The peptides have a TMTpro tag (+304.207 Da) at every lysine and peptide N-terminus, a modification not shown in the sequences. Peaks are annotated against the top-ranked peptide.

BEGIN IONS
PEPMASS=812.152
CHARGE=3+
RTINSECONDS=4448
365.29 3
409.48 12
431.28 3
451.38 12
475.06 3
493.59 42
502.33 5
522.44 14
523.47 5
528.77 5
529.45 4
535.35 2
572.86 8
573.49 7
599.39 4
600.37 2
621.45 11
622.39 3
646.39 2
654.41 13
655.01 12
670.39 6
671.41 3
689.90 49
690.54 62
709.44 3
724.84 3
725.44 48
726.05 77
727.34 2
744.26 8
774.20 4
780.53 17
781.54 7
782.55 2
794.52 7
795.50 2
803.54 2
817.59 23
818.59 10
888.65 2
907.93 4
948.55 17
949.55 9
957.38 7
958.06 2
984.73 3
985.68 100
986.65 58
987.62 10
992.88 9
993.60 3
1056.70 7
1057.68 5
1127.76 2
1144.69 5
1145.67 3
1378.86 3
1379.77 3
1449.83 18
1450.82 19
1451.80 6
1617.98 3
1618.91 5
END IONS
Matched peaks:
451.38 y1
522.44 y2
621.45 y3
817.59 y5
409.48 y5++
888.65 y6
985.68 y7
493.59 y7++
1056.70 y8
1127.76 y9
744.26 y12++
709.44 b4
780.53 b5
948.55 b7
1144.69 b9
572.86 b9++
654.41 b10++
1378.86 b11
689.90 b11++
1449.83 b12
725.44 b12++
774.20 b13++
1617.98 b14
992.88 b18++
523.47 y2 isotope
622.39 y3 isotope
781.54 b5 isotope
818.59 y5 isotope
949.55 b7 isotope
986.65 y7 isotope
1057.68 y8 isotope
1145.67 b9 isotope
1379.77 b11 isotope
1450.82 b12 isotope
Leading candidate: AVYAAPAPVYAAPAPVVAK (high, 99%)
Chemical formula: C104[13C]14H186N22[15N]4O28
Theoretical neutral mass: 2433.4281 Da
Bonds covered: 12 of 18
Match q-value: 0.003
Species: Drosophila melanogaster
Measured neutral mass: 2433.434 Da
Order taken from the database: A1-A4, P6-A7, P8-V9, P15-V16

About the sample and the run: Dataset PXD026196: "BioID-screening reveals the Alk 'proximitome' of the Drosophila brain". The sample derives from Drosophila melanogaster. Sample details: material: larval brain; extract: streptavidin pull-down of biotinylated proteins. enzyme=trypsin. Which instrument and fragmentation? Orbitrap Fusion Lumos and CID. Low-resolution MS/MS; allow 0.5 m/z on fragment masses.